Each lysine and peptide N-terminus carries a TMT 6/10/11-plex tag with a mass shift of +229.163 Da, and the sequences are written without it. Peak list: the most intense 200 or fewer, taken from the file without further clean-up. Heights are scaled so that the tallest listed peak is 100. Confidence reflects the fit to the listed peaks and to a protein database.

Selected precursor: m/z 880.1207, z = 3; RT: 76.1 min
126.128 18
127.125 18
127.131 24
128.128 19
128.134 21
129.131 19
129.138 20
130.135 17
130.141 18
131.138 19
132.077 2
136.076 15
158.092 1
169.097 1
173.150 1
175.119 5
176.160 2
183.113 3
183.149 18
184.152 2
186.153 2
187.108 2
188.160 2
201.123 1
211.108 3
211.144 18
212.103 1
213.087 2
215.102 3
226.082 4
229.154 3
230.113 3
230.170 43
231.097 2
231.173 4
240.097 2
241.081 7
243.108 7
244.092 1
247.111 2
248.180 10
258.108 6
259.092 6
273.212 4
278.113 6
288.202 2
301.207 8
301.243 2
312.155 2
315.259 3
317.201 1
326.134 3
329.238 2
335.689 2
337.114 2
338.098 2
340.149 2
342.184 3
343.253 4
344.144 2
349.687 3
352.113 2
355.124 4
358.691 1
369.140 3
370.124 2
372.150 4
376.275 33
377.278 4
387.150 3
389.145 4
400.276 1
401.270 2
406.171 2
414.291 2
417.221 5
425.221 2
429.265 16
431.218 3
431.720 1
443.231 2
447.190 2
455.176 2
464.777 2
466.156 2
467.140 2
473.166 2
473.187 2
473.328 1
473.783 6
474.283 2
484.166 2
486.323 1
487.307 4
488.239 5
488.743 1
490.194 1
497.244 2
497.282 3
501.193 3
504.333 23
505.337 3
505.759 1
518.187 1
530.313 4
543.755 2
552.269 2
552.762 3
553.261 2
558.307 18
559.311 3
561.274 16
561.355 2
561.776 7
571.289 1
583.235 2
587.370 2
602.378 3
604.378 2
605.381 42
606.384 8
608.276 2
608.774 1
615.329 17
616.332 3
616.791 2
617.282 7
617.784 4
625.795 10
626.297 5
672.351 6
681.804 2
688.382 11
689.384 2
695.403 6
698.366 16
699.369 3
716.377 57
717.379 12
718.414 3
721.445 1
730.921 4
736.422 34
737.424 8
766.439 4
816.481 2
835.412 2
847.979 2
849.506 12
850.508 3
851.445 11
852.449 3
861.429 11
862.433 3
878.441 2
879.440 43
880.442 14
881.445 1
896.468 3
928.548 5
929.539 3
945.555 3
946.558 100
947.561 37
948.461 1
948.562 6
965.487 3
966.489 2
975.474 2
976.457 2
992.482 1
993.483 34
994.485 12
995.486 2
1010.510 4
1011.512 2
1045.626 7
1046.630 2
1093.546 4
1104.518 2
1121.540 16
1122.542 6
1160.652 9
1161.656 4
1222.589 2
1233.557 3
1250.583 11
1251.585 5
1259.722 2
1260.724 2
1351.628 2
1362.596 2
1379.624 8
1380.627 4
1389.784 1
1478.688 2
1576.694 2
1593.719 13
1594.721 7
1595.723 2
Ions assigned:
  376.28 y1
  504.33 y2
  605.38 y3
  736.42 y4
  849.51 y5
  946.56 y6
  473.78 y6^2
  1045.63 y7
  1160.65 y8
  1259.72 y9
  301.21 b1
  429.27 b2
  558.31 b3
  615.33 b4
  716.38 b5
  993.48 b7
  1121.54 b8
  1250.58 b9
  1379.62 b10
  1478.69 b11
  1593.72 b12
  486.32 y2-H2O
  487.31 y2-NH3
  587.37 y3-H2O
  718.41 y4-H2O
  928.55 y6-H2O
  929.54 y6-NH3
  464.78 y6-H2O^2
  698.37 b5-H2O
  861.43 b6-H2O
  975.47 b7-H2O
  976.46 b7-NH3
  1104.52 b8-NH3
  1233.56 b9-NH3
  1362.60 b10-NH3
  1576.69 b12-NH3
  273.21 a1
  401.27 a2
  530.31 a3
  688.38 a5
  965.49 a7
  1093.55 a8
  1222.59 a9
  1351.63 a10
  183.15 internal-PL-CO
  187.11 internal-VD-CO
  211.14 internal-PL
  212.10 internal-TQ-H2O
  215.10 internal-VD
  230.11 internal-TQ
  231.10 internal-EE-CO
  240.10 internal-QE-H2O
  241.08 internal-EE-H2O
  243.11 internal-NQ
  258.11 internal-QE
  259.09 internal-EE
  278.11 internal-YN
  312.16 internal-DVP
  326.13 internal-EVD-H2O
  342.18 internal-PLM
  344.14 internal-EVD
  369.14 internal-QEE-H2O
  372.15 internal-NQE
  387.15 internal-QEE
  406.17 internal-YNQ
  443.23 internal-PLMT
  473.19 internal-EEVD
  501.19 internal-NQEE
  571.29 internal-PLMTQ
  136.08 immonium Y
  230.17 whole tag
  126.13 tag reporter
  127.13 tag reporter
  127.13 tag reporter
  128.13 tag reporter
  128.13 tag reporter
  129.13 tag reporter
  129.14 tag reporter
  130.14 tag reporter
  130.14 tag reporter
  131.14 tag reporter
  184.15 internal-PL-CO isotope
  231.17 whole tag isotope
  377.28 y1 isotope
  474.28 y6^2 isotope
  505.34 y2 isotope
  559.31 b3 isotope
  606.38 y3 isotope
  616.33 b4 isotope
  689.38 a5 isotope
  699.37 b5-H2O isotope
  717.38 b5 isotope
  737.42 y4 isotope
  850.51 y5 isotope
  862.43 b6-H2O isotope
  947.56 y6 isotope
  948.56 y6 2nd isotope
  966.49 a7 isotope
  994.49 b7 isotope
  995.49 b7 2nd isotope
  1046.63 y7 isotope
  1122.54 b8 isotope
  1161.66 y8 isotope
  1251.59 b9 isotope
  1260.72 y9 isotope
  1380.63 b10 isotope
  1594.72 b12 isotope
  1595.72 b12 2nd isotope
Possible peptides: {"AQEGTYNQEEVDVPLMTQK": "secure"}
Molecular formula: C108[13C]8H186N26[15N]2O39S; Calculated monoisotopic mass: 2637.3362 Da; Error: +1.6 ppm; Cleavages seen: 17 of 18; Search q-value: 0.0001; Order not fixed by the main ion series: Y6-N7

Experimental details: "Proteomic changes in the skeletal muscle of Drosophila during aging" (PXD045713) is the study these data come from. Sampled organism(s): Drosophila melanogaster. Sample conditions: run type: fraction series; strain: w1118; material: thorax (skeletal muscle), male; mixed conditions: age 1 week and 8 weeks; fraction: 6. Digestion enzyme: trypsin. Instrument and fragmentation method: Orbitrap Fusion, HCD.